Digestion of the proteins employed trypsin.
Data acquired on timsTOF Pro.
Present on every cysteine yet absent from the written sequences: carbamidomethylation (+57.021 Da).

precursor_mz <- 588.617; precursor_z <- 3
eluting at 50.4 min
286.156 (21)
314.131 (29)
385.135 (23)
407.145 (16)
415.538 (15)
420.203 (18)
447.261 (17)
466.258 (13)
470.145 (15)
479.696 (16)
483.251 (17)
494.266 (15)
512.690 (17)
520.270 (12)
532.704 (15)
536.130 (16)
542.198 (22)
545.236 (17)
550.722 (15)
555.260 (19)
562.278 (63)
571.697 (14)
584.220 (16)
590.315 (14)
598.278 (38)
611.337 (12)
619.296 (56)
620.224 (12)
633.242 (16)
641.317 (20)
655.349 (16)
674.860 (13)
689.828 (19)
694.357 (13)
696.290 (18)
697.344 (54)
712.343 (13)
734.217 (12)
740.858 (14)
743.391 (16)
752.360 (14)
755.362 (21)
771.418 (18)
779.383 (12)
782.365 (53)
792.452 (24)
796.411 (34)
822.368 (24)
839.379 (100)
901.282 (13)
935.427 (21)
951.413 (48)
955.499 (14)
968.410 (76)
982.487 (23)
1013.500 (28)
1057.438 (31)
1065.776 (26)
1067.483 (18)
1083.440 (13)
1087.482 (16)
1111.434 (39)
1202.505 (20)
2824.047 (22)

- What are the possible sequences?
  VANPTDVVEGYGDVSNK
Estimated confidence: 99%

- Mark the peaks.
  y8 = 839.379; y9 = 968.410; y5 = 562.278; y6 = 619.296; b7 = 697.344; y7 = 782.365; y9-NH3 = 951.413; b6 = 598.278; b8 = 796.411; int(PTD) = 314.131; y8-NH3 = 822.368; b10 = 982.487; y8²⁺ = 420.203; y10 = 1067.483; y4 = 447.261; b5 = 483.251; b8-NH3 = 779.383

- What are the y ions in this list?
  y4, y5, y6, y7, y8, y9 and y10.